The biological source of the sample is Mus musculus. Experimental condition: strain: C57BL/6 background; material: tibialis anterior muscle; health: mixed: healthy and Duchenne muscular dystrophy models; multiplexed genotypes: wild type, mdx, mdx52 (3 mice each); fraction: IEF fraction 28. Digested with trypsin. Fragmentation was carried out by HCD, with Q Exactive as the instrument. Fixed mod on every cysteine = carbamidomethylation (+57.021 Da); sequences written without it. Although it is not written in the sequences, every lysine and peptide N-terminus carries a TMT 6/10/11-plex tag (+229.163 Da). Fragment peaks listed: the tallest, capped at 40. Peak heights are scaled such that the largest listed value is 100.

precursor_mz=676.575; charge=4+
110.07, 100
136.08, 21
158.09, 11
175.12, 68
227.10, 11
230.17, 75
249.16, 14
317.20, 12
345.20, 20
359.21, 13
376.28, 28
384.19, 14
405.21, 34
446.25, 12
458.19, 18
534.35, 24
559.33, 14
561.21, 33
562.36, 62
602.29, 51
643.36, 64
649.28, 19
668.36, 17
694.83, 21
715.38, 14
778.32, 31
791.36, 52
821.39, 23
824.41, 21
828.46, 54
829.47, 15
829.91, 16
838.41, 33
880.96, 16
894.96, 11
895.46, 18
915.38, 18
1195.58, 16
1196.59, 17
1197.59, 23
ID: DLTLSTRPEEGCSLHEEDTQ(+0.98)R (0.90)
Modified residues: deamidation on Q20; Theoretical neutral mass: 2702.2656 Da; Matched intensity: 42%; Bonds covered: 8 of 20; Observed mass: 2702.271 Da; Order taken from the database: L2-T3, L4-S13, E17-D18, T19-Q20
Fragment assignments:
110.07, 100 "imm(H)"
136.08, 21 "?"
158.09, 11 "y1-17"
175.12, 68 "y1"
227.10, 11 "?"
230.17, 75 "tag ion"
249.16, 14 "?"
317.20, 12 "a1"
345.20, 20 "b1"
359.21, 13 "?"
376.28, 28 "?"
384.19, 14 "?"
405.21, 34 "y3"
446.25, 12 "?"
458.19, 18 "y7^2"
534.35, 24 "?"
559.33, 14 "b3"
561.21, 33 "?"
562.36, 62 "?"
602.29, 51 "?"
643.36, 64 "?"
649.28, 19 "y5"
668.36, 17 "?"
694.83, 21 "?"
715.38, 14 "?"
778.32, 31 "y6"
791.36, 52 "?"
821.39, 23 "?"
824.41, 21 "?"
828.46, 54 "?"
829.47, 15 "?"
829.91, 16 "?"
838.41, 33 "b13^2"
880.96, 16 "?"
894.96, 11 "b14^2"
895.46, 18 "b14^2 13C"
915.38, 18 "y7"
1195.58, 16 "?"
1196.59, 17 "?"
1197.59, 23 "?"